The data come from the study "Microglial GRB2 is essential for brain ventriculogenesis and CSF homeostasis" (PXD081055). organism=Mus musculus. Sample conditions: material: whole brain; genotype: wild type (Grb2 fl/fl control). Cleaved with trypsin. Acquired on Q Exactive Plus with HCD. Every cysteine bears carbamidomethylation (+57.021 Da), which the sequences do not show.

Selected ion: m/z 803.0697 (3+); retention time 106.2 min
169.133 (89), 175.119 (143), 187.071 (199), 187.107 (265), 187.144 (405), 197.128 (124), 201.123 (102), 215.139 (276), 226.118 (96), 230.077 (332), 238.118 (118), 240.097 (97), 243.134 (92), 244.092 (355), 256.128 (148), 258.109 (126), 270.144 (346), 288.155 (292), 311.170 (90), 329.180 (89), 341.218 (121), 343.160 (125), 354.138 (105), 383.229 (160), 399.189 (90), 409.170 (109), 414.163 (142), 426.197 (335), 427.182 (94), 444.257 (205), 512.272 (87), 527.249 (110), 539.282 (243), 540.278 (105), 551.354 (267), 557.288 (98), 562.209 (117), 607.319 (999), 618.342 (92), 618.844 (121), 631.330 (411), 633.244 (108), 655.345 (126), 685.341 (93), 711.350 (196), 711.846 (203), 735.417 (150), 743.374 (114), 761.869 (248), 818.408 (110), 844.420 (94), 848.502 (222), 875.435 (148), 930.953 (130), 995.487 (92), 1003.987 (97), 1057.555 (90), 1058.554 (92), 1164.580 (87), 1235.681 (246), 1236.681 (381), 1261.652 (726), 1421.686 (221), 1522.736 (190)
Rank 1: SVTLEQNLTCPSNDLKPFTSR
Assignment confidence: very strong
Mods: only the fixed ones; Chemical formula: C102H167N29O36S; Cleavages seen: 14 of 20; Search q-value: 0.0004; Observed mass: 2406.187 Da; Peptide ends: one end was not made by the enzyme; Residues whose order the peaks leave open: S1-V2, E5-Q6, N13-D14, P17-S20
Ion assignments:
y1: 175.119
b2: 187.107
internal TL-CO: 187.144
internal TL-H2O: 197.128
internal VT: 201.123
internal TL: 215.139
internal ND: 230.077
internal EQ-H2O: 240.097
internal LE: 243.134
internal EQ: 258.109
b3-H2O: 270.144
b3: 288.155
internal NLT-H2O: 311.170
internal NLT: 329.180
internal NDL: 343.160
b4-H2O: 383.229
internal PSND: 414.163
b5-H2O: 512.272
internal PSNDL: 527.249
y9++: 539.282
y5: 607.319
y11++: 631.330
internal PSNDLK: 655.345
y12++: 711.350
y12++ isotope: 711.846
y6: 735.417
y13++: 761.869
y14++: 818.408
y7: 848.502
y15++: 875.435
y16-NH3++: 930.953
y17-NH3++: 995.487
y17++: 1003.987
y10: 1164.580
y11: 1261.652
y12: 1421.686
y13: 1522.736